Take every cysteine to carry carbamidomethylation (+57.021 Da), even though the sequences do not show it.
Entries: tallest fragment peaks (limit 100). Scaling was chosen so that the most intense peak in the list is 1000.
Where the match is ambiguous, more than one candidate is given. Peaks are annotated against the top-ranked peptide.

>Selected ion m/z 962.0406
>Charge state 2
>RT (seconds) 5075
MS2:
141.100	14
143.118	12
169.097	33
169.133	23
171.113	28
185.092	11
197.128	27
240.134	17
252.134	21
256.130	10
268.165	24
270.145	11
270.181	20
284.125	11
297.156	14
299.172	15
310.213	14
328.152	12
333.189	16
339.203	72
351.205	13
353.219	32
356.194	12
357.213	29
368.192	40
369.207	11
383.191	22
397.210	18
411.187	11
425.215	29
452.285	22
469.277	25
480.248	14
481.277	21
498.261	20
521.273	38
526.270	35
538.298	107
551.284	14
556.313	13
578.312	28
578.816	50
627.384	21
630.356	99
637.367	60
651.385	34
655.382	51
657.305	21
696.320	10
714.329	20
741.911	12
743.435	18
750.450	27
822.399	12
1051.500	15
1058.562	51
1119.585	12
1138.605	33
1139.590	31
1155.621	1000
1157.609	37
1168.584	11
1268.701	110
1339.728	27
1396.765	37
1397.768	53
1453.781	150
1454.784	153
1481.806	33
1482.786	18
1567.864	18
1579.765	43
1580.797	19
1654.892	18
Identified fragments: y3 = 333.189, y6 = 630.356, y7 = 743.435, y10 = 1058.562, y11 = 1155.621, y11++ = 578.312, y12 = 1268.701, y13 = 1339.728, y14 = 1396.765, y15 = 1453.781, b2 = 171.113, b3 = 270.181, b4 = 357.213, b8 = 655.382, y10-NH3++ = 521.273, y11-NH3 = 1138.605, b4-H2O = 339.203, b5-H2O = 452.285, b8-H2O = 637.367, b9-H2O = 750.450, a2 = 143.118, a8 = 627.384, internal PS = 185.092, internal IGGA = 299.172, internal PPSMI = 526.270, y14 13C = 1397.768, y15 13C = 1454.784
Candidates, best first:
- GIVSIGGALPPSMIPSISAR, probability 99%
Modifications: none
Theoretical neutral mass: 1922.0659 Da
Bond coverage: 12 of 19
Source protein: Phospholipase/carboxylesterase/thioesterase domain-containing protein (SMACR_08347, A0A8S8ZPJ5)
Residues: 196-215
Stretches of unproven order: G1-I2, P11-M13, P15-I17, S18-R20

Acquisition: The biological material was derived from Sordaria macrospora. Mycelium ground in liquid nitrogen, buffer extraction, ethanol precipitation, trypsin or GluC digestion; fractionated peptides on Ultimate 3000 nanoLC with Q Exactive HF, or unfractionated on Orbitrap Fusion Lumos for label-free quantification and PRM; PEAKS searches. Experimental condition: strain: R19027 (wild type); genotype: wild type; genome: PRJNA391581; material: mycelium; time: 7 days; medium: BMM liquid medium; method: trypsin digestion, pH 8. The digestion used trypsin.